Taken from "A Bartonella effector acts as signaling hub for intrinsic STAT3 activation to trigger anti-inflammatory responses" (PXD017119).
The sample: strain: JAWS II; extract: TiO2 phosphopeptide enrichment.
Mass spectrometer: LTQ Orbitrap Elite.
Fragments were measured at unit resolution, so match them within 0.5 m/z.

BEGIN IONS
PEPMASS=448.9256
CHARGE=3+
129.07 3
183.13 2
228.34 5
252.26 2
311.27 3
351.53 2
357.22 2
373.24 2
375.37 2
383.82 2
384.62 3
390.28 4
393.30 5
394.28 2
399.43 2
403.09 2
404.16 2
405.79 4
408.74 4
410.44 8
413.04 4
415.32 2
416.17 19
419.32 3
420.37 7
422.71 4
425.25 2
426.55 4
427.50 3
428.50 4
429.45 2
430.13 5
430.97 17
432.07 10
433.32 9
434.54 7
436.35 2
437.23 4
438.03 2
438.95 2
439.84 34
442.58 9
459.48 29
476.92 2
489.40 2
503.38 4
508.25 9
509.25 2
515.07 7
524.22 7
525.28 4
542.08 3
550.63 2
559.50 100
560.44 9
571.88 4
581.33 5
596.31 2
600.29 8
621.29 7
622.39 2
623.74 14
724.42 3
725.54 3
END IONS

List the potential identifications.
VKAEPAKIDAFR (prob. 90%); or KPT[Phospho]LQPVLQLK (prob. 5%)
Another sequence also explains some of the peaks.

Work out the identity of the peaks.
ion	m/z
y3	393.30
y4	508.25
y5	621.29
y8^2	459.48
y10^2	559.50
y11^2	623.74
y11^3	416.17
b2	228.34
b6	596.31
b7	724.42
b8^2	419.32
y4+i	509.25
y5+i	622.39

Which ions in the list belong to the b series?
b2, b6, b7 and b8.

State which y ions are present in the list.
y3, y4, y5, y8, y10 and y11.

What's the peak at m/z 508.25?
You are looking at y4 at m/z 508.25, which corresponds to the last 4 residues (DAFR), charge 1+.